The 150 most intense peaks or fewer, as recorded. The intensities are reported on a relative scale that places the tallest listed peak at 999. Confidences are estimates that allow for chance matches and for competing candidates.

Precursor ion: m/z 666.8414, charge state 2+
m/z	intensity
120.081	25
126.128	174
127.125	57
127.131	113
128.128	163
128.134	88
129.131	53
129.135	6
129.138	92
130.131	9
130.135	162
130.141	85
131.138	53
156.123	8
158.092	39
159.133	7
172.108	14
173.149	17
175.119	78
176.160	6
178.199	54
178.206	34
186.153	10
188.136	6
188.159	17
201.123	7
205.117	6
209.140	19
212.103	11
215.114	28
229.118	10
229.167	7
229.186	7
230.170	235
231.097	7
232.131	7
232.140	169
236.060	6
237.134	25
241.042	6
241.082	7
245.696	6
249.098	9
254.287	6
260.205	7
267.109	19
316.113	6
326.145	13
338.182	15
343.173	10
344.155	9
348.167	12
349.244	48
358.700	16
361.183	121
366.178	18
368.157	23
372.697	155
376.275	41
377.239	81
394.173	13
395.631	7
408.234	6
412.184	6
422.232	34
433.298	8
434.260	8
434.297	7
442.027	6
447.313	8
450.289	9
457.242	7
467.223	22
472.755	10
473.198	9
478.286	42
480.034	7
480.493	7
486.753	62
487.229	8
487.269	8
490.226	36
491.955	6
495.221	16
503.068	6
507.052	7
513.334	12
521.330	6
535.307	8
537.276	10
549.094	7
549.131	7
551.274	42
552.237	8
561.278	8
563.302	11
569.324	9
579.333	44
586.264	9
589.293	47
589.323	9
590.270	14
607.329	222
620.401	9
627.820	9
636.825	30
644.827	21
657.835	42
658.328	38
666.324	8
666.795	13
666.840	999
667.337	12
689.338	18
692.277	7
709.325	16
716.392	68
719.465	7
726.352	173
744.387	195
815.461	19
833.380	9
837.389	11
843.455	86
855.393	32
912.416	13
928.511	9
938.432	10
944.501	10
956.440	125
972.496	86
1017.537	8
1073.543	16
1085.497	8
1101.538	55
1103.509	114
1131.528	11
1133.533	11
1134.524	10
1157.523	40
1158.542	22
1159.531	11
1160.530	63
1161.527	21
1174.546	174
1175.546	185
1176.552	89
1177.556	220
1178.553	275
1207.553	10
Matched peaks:
120.081  immonium F
126.128  tag reporter
127.125  tag reporter
127.131  tag reporter
128.128  tag reporter
128.134  tag reporter
129.131  tag reporter
129.135  tag reporter
129.138  tag reporter
130.131  tag reporter
130.135  tag reporter
130.141  tag reporter
131.138  tag reporter
158.092  y1-NH3+
175.119  y1+
201.123  internal VE-CO
209.140  internal HV-CO
215.114  y2-NH3+
229.118  internal VE
230.170  intact tag
231.097  internal TE
232.140  y2+
237.134  internal HV
249.098  internal EH-H2O
267.109  internal EH
316.113  internal EEG
343.173  y3-H2O+
344.155  y3-NH3+
348.167  internal EHV-H2O
349.244  a1+
361.183  y3+
366.178  internal EHV
368.157  internal TEH
372.697  b4++
377.239  b1+
422.232  b5++
450.289  a2+
467.223  internal TEHV
473.198  y4-NH3+
478.286  b2+
486.753  b6++
490.226  y4+
495.221  internal EHVE
551.274  b7++
579.333  a3+
589.293  y5+
589.323  b3-H2O+
607.329  b3+
657.835  precursor-H2O++
658.328  precursor-NH3++
666.840  precursor++
667.337  precursor++ isotope
709.325  y6-NH3+
716.392  a4+
726.352  y6+
744.387  b4+
815.461  a5+
837.389  y7-H2O+
843.455  b5+
855.393  y7+
938.432  y8-H2O+
944.501  a6+
956.440  y8+
972.496  b6+
1073.543  a7+
1101.538  b7+
Top hit: (+229.16)-FTEHVEEGR (near certain, 99%)
Modifications: a TMT 6/10/11-plex tag on the N-terminus
Molecular formula: C55[13C]4H90N15[15N]O19
Precursor error: +0.7 ppm
Matched intensity: 71%
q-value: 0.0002
From protein: Flavin-containing monooxygenase 1 (Fmo1, P50285)
Protein positions: 43-51
Organism: Mus musculus

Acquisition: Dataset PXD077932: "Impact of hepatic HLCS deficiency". Species of origin: Mus musculus. The sample: run type: fraction series; material: liver; genotype: Hlcs floxed; time: 24 h fasted; tmt mix: eGFP-injected control and iCre-injected Hlcs liver knockout; fraction: 12. Cleavage enzyme: trypsin. Fragmentation was carried out by HCD, with Orbitrap Fusion Lumos as the instrument.